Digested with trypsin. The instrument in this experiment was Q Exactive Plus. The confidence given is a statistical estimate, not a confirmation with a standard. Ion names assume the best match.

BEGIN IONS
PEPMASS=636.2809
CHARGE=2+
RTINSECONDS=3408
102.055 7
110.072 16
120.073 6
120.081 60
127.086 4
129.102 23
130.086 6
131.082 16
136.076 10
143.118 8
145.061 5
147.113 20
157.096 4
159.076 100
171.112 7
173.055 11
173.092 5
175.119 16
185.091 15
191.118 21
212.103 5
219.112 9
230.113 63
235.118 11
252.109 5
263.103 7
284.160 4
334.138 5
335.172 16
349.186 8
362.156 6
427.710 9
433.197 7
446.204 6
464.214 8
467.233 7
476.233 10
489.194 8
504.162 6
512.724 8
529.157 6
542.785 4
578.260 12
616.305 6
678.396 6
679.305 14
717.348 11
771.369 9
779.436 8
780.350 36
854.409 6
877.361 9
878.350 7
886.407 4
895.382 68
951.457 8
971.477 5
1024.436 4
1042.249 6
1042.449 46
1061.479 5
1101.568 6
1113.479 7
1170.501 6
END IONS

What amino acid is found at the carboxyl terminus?
K (lysine).

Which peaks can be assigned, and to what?
  147.113 y1 +K
  335.172 y3 +GM
  464.214 y4 +E
  578.260 y5 +N
  679.305 y6 +T
  780.350 y7 +T
  895.382 y8 +D
  1042.449 y9 +F
  1113.479 y10 +A
  1170.501 y11 +G
  159.076 b2 +TG
  230.113 b3 +A
  129.102 y1-H2O
  130.086 y1-NH3
  446.204 y4-H2O
  877.361 y8-H2O
  878.350 y8-NH3
  1024.436 y9-H2O
  512.724 y9-H2O++
  212.103 b3-H2O
  131.082 a2
  191.118 internal AF-CO
  219.112 internal AF
  263.103 internal FD
  334.138 internal AFD
  102.055 imm E
  120.081 imm F

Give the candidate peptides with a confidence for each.
TGAFDTTNEGMK
Assignment confidence: very strong

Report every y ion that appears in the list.
y1, y3, y4, y5, y6, y7, y8, y9, y10 and y11.

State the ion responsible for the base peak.
That's b2 at m/z 159.076, in other words the first 2 residues (TG), charge 1+.

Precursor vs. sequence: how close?
m/z (calc) = 636.2823; error = -2.1 ppm.

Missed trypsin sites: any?
No missed cleavages.